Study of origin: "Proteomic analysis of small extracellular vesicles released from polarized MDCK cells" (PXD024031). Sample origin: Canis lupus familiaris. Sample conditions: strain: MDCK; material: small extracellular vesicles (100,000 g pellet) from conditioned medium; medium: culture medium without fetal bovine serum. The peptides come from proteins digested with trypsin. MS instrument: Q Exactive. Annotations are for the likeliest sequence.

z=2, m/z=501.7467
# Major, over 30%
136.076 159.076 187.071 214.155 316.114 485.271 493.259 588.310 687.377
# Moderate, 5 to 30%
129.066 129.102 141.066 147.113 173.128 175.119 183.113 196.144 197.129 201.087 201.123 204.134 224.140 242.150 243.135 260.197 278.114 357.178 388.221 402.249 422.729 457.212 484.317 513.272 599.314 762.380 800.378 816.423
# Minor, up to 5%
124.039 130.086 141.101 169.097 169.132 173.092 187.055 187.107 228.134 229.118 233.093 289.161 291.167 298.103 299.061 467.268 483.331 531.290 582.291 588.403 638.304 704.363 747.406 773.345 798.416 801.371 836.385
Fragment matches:
588.31: y5
187.07: b2
159.08: a2
316.11: b3
687.38: y6
816.42: y7
402.25: y3
175.12: y1
357.18: int(ELN)
513.27: y4-H2O
298.10: b3-H2O
531.29: y4
289.16: y2
798.42: y7-H2O
Candidate peptides:
  GEEVGELNR, secure, 99%
Chemical formula: C40H67N13O17 | Calculated mass: 1001.4778 Da | Mass error: +1.1 ppm | Cleavages seen: 7 of 8 | From protein: 2',3'-cyclic-nucleotide 3'-phosphodiesterase (CNP, A0A8I3NGU6) | Residues: 360-368 | Neutral mass: 1001.479 Da | Order taken from the database: G1-E2